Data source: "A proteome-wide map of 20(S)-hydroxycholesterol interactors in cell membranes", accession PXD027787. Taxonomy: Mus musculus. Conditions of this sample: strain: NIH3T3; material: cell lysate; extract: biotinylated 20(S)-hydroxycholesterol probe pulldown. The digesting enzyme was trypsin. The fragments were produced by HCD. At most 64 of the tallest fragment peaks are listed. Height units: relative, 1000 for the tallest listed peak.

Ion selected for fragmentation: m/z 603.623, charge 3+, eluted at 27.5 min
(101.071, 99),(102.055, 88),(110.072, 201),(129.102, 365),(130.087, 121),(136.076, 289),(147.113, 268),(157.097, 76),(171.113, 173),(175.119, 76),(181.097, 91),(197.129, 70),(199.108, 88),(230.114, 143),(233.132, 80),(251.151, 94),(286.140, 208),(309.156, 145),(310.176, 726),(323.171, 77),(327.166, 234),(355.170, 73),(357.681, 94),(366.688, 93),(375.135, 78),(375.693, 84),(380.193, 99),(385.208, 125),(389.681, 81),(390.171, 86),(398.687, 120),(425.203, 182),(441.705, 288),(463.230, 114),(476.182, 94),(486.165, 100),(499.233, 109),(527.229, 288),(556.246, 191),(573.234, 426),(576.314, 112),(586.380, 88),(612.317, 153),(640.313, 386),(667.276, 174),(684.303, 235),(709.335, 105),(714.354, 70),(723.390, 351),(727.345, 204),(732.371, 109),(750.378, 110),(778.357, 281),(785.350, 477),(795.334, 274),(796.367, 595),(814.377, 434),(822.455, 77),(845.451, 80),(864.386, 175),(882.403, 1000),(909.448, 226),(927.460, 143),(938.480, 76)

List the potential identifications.
M[+15.9949]LEHLSSLPTQMDYK
Conf.: very strong

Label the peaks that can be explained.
{"immonium Q": 101.07, "immonium E": 102.06, "immonium H": 110.07, "y1-H2O": 129.10, "y1-NH3": 130.09, "immonium Y": 136.08, "y1": 147.11, "internal PT-CO": 171.11, "internal PT-H2O": 181.10, "b2-CH4SO": 197.13, "internal PT": 199.11, "internal TQ": 230.11, "a2": 233.13, "internal HL": 251.15, "internal PTQ-H2O": 309.16, "y2": 310.18, "internal PTQ": 327.17, "b6-H2O++": 355.17, "internal QMD": 375.14, "internal LEH": 380.19, "internal SSLP": 385.21, "b3": 390.17, "b7-H2O++": 398.69, "y3": 425.20, "y7++": 441.71, "b4-CH4SO": 463.23, "internal TQMD": 476.18, "a4": 499.23, "b4": 527.23, "y4": 556.25, "internal PTQMD": 573.23, "b5-CH4SO": 576.31, "a5": 612.32, "b5": 640.31, "y5-NH3": 667.28, "y5": 684.30, "b6-H2O": 709.34, "b6": 727.35, "b7-CH4SO": 750.38, "y6": 785.35, "b7-H2O": 796.37, "b7": 814.38, "y7-H2O": 864.39, "y7": 882.40, "b8-H2O": 909.45, "b8": 927.46}

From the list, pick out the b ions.
b3, b4, b5, b6, b7 and b8.

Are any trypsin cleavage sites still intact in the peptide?
No, none.

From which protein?
Signal peptidase complex subunit 1 (Spcs1, Q9D958), residues 60 to 74.